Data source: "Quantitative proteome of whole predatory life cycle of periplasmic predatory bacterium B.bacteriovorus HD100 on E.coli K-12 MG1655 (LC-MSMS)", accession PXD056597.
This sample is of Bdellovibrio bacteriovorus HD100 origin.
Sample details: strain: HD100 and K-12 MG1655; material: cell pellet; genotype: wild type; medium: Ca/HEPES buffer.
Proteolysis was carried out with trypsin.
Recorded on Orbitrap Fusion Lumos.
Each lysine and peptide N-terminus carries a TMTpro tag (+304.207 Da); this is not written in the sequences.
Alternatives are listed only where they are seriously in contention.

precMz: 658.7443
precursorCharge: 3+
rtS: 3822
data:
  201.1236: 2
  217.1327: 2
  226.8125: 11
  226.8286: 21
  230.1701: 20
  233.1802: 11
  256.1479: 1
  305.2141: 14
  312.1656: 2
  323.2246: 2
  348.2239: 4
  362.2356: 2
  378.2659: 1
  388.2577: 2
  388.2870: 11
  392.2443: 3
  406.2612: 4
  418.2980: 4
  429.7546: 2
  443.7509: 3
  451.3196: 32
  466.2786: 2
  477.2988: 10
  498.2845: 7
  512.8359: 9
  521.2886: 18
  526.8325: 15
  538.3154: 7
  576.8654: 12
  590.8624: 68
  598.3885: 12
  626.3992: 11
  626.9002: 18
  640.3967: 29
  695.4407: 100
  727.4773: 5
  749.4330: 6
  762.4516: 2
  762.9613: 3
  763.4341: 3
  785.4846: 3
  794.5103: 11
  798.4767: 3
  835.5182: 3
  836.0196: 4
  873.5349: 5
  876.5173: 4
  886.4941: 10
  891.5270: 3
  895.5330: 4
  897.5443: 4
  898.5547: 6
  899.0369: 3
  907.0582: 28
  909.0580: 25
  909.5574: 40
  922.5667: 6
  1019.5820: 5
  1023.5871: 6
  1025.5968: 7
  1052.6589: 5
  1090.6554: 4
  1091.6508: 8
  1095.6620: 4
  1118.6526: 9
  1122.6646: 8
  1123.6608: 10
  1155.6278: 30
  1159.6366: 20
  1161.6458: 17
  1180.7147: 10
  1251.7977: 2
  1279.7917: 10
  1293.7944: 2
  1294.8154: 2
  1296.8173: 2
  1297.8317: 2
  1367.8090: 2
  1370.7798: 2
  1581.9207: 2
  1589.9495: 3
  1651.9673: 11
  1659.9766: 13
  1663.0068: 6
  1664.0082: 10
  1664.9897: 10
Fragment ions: 451.3196 y1 | 598.3885 y2 | 695.4407 y3 | 348.2239 y3²⁺ | 794.5103 y4 | 922.5667 y5 | 727.4773 y7²⁺ | 406.2612 b1 | 521.2886 b2 | 477.2988 b3²⁺ | 1052.6589 b4 | 526.8325 b4²⁺ | 1180.7147 b5 | 590.8624 b5²⁺ | 1279.7917 b6 | 640.3967 b6²⁺ | 762.4516 b8²⁺ | 378.2659 a1 | 1251.7977 a6 | 305.2141 tag ion
Putative IDs:
1) TDKVQVPFK | 0.99
Mods: only the fixed ones; Formula: C73[13C]21H155N15[15N]6O23; Matched intensity: 41%; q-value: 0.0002; Source protein: Aerobactin siderophore biosynthesis protein iucB (iucB, Q6MMQ1); Position in protein: 29-37; Taxon: Bdellovibrio bacteriovorus; Measured neutral mass: 1973.211 Da